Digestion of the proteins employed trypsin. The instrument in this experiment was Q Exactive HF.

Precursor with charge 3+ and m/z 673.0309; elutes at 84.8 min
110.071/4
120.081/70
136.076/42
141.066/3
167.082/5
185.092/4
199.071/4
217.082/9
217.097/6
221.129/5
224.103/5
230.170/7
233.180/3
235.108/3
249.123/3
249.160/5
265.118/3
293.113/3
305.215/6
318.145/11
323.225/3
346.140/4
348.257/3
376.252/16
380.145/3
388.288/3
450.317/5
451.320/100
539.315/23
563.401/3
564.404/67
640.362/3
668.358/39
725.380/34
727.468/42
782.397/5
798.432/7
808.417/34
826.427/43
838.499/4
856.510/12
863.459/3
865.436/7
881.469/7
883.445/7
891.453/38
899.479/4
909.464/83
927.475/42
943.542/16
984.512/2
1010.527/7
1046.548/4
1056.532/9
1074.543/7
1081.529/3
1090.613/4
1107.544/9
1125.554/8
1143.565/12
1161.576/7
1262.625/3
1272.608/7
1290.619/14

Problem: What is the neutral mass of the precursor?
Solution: 2016.071 Da, the result of (m/z minus 1.00728) times 3.

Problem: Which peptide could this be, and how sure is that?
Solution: [TMTpro]-AYEGTTFSEYLK[TMTpro] - high

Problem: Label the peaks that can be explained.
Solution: 451.320: y1 +K[TMTpro]; 564.404: y2 +L; 727.468: y3 +Y; 856.510: y4 +E; 943.542: y5 +S; 1090.613: y6 +F; 376.252: b1 +[TMTpro]-A; 539.315: b2 +Y; 668.358: b3 +E; 725.380: b4 +G; 826.427: b5 +T; 927.475: b6 +T; 1074.543: b7 +F; 1161.576: b8 +S; 1290.619: b9 +E; 838.499: y4-H2O; 808.417: b5-H2O; 909.464: b6-H2O; 1056.532: b7-H2O; 1143.565: b8-H2O; 1272.608: b9-H2O; 348.257: a1; 640.362: a3; 798.432: a5; 899.479: a6; 1046.548: a7; 1262.625: a9; 199.071: SE-H2O internal; 217.082: SE internal; 217.097: FS-H2O internal; 221.129: TF-CO internal; 235.108: FS internal; 249.123: TF internal; 265.118: YE-CO internal; 293.113: YE internal; 380.145: SEY internal; 120.081: Imm-F; 136.076: Imm-Y; 305.215: cleaved tag

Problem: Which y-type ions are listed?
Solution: y1, y2, y3, y4, y5 and y6.

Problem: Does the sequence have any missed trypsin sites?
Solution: There are none.

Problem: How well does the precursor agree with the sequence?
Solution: That is an error of +0.4 ppm, since the calculated m/z is 673.0306.

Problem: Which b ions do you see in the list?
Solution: b1, b2, b3, b4, b5, b6, b7, b8 and b9.